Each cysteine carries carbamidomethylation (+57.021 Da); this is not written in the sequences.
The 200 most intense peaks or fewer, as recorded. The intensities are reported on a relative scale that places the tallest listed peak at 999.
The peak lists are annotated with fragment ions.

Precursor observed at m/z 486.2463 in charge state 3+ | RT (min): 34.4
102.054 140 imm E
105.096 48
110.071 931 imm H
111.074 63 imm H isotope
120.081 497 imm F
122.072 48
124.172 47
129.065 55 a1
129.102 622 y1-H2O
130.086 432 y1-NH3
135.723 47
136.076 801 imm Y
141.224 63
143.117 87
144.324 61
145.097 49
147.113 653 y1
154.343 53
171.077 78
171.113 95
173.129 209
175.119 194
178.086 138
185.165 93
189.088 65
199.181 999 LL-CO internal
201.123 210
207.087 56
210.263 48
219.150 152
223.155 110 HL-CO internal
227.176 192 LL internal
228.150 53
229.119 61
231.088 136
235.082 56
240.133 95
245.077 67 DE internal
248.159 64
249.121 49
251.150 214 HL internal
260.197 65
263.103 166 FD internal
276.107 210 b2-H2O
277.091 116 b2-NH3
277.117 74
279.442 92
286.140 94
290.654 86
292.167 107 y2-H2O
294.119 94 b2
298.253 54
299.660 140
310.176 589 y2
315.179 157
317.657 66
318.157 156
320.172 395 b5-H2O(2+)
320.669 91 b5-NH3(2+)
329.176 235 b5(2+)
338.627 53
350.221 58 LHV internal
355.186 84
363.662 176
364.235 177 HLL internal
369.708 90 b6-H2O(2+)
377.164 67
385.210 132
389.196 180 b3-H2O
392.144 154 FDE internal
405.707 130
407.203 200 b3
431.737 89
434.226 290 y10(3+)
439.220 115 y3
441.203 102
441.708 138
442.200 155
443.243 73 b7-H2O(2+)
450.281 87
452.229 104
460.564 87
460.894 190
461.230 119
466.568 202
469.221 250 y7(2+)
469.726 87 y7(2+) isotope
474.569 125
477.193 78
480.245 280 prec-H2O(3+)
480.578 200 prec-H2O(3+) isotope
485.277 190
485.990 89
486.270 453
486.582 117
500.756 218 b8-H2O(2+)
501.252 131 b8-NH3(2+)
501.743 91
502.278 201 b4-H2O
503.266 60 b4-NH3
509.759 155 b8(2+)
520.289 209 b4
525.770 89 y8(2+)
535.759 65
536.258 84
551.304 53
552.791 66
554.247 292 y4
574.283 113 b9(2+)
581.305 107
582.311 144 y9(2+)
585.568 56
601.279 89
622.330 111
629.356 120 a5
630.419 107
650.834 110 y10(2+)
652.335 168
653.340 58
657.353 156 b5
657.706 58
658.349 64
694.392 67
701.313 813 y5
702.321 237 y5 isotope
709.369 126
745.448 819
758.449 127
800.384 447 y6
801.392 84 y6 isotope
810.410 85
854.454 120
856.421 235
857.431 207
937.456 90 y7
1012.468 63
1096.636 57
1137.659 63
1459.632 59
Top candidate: (ac)-NHLLHVFDEYK (firm)
Error: +1.6 ppm
Bonds covered: 10 of 10
From protein: Annexin A4 (ANXA4, P09525)
Protein positions: 203-213
Organism: Homo sapiens
Stretches of unproven order: none

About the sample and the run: Species: Homo sapiens. The digesting enzyme was trypsin. Tandem mass spectra were obtained by HCD.